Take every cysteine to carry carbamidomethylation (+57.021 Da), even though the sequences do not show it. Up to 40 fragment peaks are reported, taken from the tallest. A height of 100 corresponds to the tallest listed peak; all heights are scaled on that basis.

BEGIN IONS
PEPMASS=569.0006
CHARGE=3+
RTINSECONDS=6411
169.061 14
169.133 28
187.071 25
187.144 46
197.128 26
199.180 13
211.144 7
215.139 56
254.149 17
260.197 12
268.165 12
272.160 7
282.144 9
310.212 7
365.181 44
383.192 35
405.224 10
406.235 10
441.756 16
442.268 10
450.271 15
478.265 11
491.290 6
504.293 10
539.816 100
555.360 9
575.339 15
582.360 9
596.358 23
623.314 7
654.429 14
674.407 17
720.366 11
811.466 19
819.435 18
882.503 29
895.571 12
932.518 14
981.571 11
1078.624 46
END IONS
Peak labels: y2 +LK = 260.197, y5 +SEV = 575.339, y6 +V = 674.407, y7 +H = 811.466, y7^2 = 406.235, y8 +A = 882.503, y8^2 = 441.756, y9 +V = 981.571, y9^2 = 491.290, y10 +P = 1078.624, y10^2 = 539.816, y11^2 +I = 596.358, b2 +EG = 187.071, b2-H2O = 169.061, b3-H2O = 282.144, b4-H2O = 383.192, a3 = 272.160, int(PV-CO) = 169.133, int(LT-CO) = 187.144, int(PV) = 197.128, int(IP) = 211.144, int(LT) = 215.139, int(PVA) = 268.165, int(IPV) = 310.212, int(PVAH) = 405.224, int(PVAHV) = 504.293
Candidates:
1) EGLTIIPVAHVSEVLK 99%
Elemental formula: C78H133N19O23 | Calculated monoisotopic mass: 1703.9822 Da | Precursor mass error: -1.3 ppm | Matched intensity: 75% | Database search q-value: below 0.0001 | Source protein: Lon protease (lon, Q5LQ83) | Species: Ruegeria pomeroyi | Precursor neutral mass: 1703.980 Da | Stretches of unproven order: E1-G2, L3-I5, S12-V14, L15-K16

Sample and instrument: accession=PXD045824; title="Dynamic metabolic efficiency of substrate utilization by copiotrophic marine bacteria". The study's record names Alteromonas macleodii and Ruegeria pomeroyi DSS-3. Conditions of this sample: strain: DSS-3; material: cells; medium: acetate. For digestion, trypsin was used. These spectra were measured on Orbitrap Fusion.